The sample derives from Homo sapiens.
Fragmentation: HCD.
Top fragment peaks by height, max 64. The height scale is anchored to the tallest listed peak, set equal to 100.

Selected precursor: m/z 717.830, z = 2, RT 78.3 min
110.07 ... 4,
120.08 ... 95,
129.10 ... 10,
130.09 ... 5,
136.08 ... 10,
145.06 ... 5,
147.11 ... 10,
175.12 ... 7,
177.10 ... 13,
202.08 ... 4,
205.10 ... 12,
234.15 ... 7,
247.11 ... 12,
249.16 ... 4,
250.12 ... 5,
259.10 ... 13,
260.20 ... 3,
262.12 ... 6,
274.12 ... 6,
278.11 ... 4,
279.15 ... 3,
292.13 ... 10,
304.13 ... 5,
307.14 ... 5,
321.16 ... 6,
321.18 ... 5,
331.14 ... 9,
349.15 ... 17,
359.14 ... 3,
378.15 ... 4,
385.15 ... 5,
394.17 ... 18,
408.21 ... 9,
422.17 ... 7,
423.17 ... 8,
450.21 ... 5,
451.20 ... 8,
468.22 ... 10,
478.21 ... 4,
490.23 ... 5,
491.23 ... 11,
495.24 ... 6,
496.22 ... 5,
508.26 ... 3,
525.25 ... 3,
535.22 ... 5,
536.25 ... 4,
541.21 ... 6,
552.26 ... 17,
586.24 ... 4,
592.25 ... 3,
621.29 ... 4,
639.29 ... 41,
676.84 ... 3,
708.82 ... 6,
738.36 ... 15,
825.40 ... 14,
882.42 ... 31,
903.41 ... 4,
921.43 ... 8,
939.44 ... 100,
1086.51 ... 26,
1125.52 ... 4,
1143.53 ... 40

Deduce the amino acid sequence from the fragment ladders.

The precursor appears at m/z 717.830 with charge 2+; its neutral mass is 1433.645 Da.

y-ion ladder, read starting at the C-terminus, from H2O plus a proton (19.018):
y1 147.11: +128.09 = K
y2 234.15: +87.04 = S
y3 321.18: +87.03 = S
y4 408.21: +87.03 = S
y5 495.24: +87.03 = S
y6 552.26: +57.02 = G
y7 639.29: +87.03 = S
y8 738.36: +99.07 = V
y9 825.40: +87.04 = S
y10 882.42: +57.02 = G
y11 939.44: +57.02 = G
y12 1086.51: +147.07 = F
y13 1143.53: +57.02 = G
The whole peptide (MH+) lies 291.12 above the last y ion, matching a gap that could be Q + Y

b series read N-terminus first; origin at a proton (1.007):
b2 145.06: +144.05 = a gap that could be G + S
b3 292.13: +147.07 = F
b4 349.15: +57.02 = G
b5 496.22: +147.07 = F

Together the steps give [144.05]FGFGGSVSGSSSSK, with each open stretch written as its mass.

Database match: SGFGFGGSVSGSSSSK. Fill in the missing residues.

- SG: calculated 144.053, observed 144.05
Calculated mass 1433.642 Da; observed 1433.645 Da.

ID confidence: 0.99
Fragment assignments: y1 (147.11), y2 (234.15), y3 (321.18), y4 (408.21), y5 (495.24), y6 (552.26), y7 (639.29), y8 (738.36), y9 (825.40), y10 (882.42), y11 (939.44), y12 (1086.51), y13 (1143.53), b2 (145.06), b3 (292.13), b4 (349.15), b5 (496.22), y1-H2O (129.10), y1-NH3 (130.09), y7-H2O (621.29), y11-H2O (921.43), y13-H2O (1125.52), b3-H2O (274.12), b4-H2O (331.14), b5-H2O (478.21), b7-H2O (592.25), a4 (321.16), a5 (468.22), prec-H2O²⁺ (708.82), int. GF-CO (177.10), int. GGS (202.08), int. GF (205.10), int. GFG (262.12), immonium F (120.08)